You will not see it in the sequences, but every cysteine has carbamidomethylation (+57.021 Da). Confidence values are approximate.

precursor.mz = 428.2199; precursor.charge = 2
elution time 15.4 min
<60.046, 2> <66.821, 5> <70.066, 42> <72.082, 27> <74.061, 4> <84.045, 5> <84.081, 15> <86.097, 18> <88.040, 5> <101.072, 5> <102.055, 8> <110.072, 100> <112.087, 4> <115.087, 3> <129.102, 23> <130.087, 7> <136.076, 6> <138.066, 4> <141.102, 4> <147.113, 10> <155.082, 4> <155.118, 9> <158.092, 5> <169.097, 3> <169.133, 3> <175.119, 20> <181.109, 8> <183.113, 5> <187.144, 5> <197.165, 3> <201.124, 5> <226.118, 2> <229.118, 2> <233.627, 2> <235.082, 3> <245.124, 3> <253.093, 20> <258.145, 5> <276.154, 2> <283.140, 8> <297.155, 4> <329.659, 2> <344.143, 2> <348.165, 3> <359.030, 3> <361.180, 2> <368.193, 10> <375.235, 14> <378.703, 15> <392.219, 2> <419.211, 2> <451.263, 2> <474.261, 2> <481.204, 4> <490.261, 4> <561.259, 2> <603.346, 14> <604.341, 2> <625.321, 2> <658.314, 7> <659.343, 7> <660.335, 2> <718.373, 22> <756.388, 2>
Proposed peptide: HDLDLSR
ID confidence: 99%
Elemental formula: C35H58N12O13; Error: +0.7 ppm; Explained intensity: 47%; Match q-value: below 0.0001; Source protein: Membrane protein (MXAN_5028, Q1D2E0); Location: 241-247; Protein's organism: Myxococcus xanthus; Neutral mass: 854.425 Da; Residues whose order the peaks leave open: L5-S6
Identified fragments:
m/z 60.05: imm(S)
m/z 86.10: imm(L/I)
m/z 88.04: imm(D)
m/z 110.07: imm(H)
m/z 112.09: imm(R-NH3)
m/z 158.09: y1-NH3
m/z 175.12: y1
m/z 183.11: int. LS-H2O
m/z 201.12: int. LS
m/z 229.12: int. DL
m/z 235.08: b2-H2O
m/z 245.12: y2-NH3
m/z 253.09: b2
m/z 344.14: int. DLD
m/z 348.17: b3-H2O
m/z 375.24: y3
m/z 419.21: p-H2O^2+
m/z 481.20: b4
m/z 490.26: y4
m/z 603.35: y5
m/z 718.37: y6

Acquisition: The analysed material came from Myxococcus xanthus DK 1622. Conditions of this sample: strain: DK1622 derivative. Protein cleavage by trypsin. The data come from Q Exactive.